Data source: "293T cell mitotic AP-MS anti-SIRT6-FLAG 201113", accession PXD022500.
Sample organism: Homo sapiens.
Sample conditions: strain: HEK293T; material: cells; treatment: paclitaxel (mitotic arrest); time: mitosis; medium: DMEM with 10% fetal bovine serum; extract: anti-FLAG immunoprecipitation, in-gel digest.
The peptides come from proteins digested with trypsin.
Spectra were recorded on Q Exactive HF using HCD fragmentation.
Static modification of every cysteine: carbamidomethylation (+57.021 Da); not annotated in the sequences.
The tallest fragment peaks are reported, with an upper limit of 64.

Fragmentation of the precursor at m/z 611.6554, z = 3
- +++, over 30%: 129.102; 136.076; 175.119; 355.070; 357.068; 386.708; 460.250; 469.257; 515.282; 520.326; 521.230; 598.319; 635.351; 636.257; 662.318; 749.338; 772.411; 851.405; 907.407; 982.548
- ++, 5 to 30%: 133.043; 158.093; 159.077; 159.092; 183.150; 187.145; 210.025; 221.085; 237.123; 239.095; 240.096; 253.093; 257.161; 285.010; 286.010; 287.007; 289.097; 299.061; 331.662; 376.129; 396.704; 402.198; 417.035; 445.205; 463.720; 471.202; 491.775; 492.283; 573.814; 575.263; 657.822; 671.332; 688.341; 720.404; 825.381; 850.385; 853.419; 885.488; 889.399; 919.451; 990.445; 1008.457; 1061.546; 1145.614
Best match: KACQSIYPLHDVFVR (prob. 0.99)
Modifications: only the fixed ones
Chemical formula: C83H129N23O22S
Share of listed intensity explained: 36%
Bond coverage: 8 of 14
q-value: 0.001
Protein: Small ribosomal subunit protein eS1 (RPS3A, P61247)
Protein positions: 199-213
Organism: Homo sapiens
Cleavage: one end was not made by the enzyme
Identified fragments:
C(cam) immonium	133.04
Y immonium	136.08
y1-NH3	158.09
y1	175.12
y2-NH3	257.16
int CQS	376.13
y6^2	386.71
b4-NH3	471.20
y8^2	491.78
y4	520.33
b5	575.26
y5	635.35
b6	688.34
y6	772.41
b7	851.41
y7	885.49
y8	982.55
b9	1061.55
y9	1145.61